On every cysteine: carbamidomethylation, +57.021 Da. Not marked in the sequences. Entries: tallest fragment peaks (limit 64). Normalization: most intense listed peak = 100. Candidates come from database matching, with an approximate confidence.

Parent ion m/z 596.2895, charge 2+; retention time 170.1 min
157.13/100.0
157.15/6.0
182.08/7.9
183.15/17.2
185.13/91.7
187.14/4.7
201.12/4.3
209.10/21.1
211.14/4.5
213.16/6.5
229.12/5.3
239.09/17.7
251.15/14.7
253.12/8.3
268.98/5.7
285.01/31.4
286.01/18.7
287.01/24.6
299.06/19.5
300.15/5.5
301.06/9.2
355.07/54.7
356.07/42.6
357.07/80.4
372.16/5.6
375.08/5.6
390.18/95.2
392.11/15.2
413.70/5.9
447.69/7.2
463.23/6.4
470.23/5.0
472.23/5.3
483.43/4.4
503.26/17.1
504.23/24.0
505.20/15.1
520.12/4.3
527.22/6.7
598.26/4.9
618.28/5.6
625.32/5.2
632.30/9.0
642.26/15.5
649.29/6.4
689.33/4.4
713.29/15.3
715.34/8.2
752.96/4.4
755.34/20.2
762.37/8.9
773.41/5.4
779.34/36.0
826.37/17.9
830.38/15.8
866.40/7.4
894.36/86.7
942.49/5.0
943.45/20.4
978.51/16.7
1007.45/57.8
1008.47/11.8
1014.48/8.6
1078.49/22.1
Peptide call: LALDM[Oxidation]EIHAY
Posterior probability: 0.99
Modifications: oxidation on M5
Chemical formula: C53H82N12O17S
Precursor mass error: +0.2 ppm
Explained intensity: 56%
Bond coverage: 9 of 9
Source protein: Prelamin-A/C (LMNA, P02545)
Precursor neutral mass: 1190.564 Da
Explained peaks:
mz,ion
157.13,a2
182.08,y1
185.13,b2
201.12,internal-LD-CO
209.10,internal-HA
229.12,internal-LD
251.15,internal-IH
253.12,y2
300.15,internal-ALD
372.16,y3-H2O
390.18,y3
392.11,internal-DM[Oxidation]E
447.69,y7^2
470.23,b8^2
472.23,y8-CH4SO^2
503.26,y4
504.23,y8^2
505.20,internal-LDM[Oxidation]E
527.22,internal-M[Oxidation]EIH
625.32,b6-CH4SO
632.30,y5
779.34,y6
894.36,y7
943.45,y8-CH4SO
1007.45,y8
1014.48,y9-CH4SO
1078.49,y9

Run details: The sample is from Homo sapiens. The study develops improved snoRNA-based (47snoMEN) vectors for gene knock-down and protein replacement in human cells. SILAC proteomics compared the steady-state proteome of a stable U2OS GFP-SMN1 protein replacement line made with the 47snoMEN vector against the parental U2OS line, in three independent experiments with peptide fractionation. Fragmentation used: HCD.